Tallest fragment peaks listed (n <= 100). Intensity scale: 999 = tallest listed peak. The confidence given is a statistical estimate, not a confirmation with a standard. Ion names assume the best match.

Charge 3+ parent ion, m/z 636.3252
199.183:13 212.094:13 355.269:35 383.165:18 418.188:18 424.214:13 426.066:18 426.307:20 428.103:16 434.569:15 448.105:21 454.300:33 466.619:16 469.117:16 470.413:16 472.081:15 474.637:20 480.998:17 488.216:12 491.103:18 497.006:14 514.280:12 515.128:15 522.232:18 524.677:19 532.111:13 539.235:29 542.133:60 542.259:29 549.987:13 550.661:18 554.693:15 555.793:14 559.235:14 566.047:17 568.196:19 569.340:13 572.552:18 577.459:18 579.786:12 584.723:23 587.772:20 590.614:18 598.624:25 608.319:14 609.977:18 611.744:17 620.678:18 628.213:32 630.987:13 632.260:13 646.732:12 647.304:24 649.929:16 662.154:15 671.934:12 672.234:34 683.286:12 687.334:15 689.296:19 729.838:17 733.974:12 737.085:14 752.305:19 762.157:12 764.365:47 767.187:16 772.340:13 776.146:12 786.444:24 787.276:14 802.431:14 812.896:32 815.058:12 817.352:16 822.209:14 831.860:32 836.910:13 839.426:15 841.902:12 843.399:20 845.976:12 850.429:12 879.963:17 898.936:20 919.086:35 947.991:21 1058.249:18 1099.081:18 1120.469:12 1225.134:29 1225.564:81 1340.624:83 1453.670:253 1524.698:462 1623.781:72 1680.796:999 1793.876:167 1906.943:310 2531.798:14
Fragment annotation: none made
Leading candidate: unidentified
Measured neutral mass: 1905.954 Da

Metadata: The sample was prepared from Phytophthora nicotianae. Sample conditions: material: zoospore flagella membrane fraction; time: zoospore stage; medium: V8 liquid medium, then 2% water agar for 7 days, zoospores released in water; extract: membrane-enriched (Mem-PER), SDS-PAGE gel band in-gel tryptic digest. The proteins had been digested by trypsin. Data acquired on timsTOF Pro.